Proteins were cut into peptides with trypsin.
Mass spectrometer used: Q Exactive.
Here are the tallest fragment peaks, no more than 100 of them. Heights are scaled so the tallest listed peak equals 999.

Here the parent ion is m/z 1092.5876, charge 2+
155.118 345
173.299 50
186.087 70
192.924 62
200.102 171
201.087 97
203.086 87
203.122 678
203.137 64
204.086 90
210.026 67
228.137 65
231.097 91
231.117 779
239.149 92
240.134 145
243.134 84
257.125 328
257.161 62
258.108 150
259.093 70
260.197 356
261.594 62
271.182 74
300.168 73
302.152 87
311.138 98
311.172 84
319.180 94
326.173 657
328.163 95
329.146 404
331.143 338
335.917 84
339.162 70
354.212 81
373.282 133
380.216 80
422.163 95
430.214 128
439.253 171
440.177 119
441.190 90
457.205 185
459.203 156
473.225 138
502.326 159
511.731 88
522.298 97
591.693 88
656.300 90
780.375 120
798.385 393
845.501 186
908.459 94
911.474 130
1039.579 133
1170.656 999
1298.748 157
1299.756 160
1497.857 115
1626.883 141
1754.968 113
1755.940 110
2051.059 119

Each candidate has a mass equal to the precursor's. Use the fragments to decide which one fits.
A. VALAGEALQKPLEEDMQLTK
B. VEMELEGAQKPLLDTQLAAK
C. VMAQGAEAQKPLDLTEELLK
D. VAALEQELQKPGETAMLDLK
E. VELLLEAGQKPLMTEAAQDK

C fits best. b and y ions matched in the spectrum: 0 for A, 0 for B, 12 for C, 1 for D and 0 for E.

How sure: 99%
Peak assignments:
1170.656 y10
231.117 b2
203.122 a2
326.173 internal PLD
329.146 internal EAQ
260.197 y2
331.143 internal MAQ
257.125 internal AQG
845.501 y7
439.253 internal PLDL
1299.756 y11 isotope
502.326 y4
1298.748 y11
258.108 internal GAE
1626.883 y14
473.225 internal LTEE
373.282 y3
430.214 b4
1497.857 y13
1754.968 y16
311.138 internal EAQ-H2O
328.163 internal AQGA
302.152 b3
354.212 internal QKP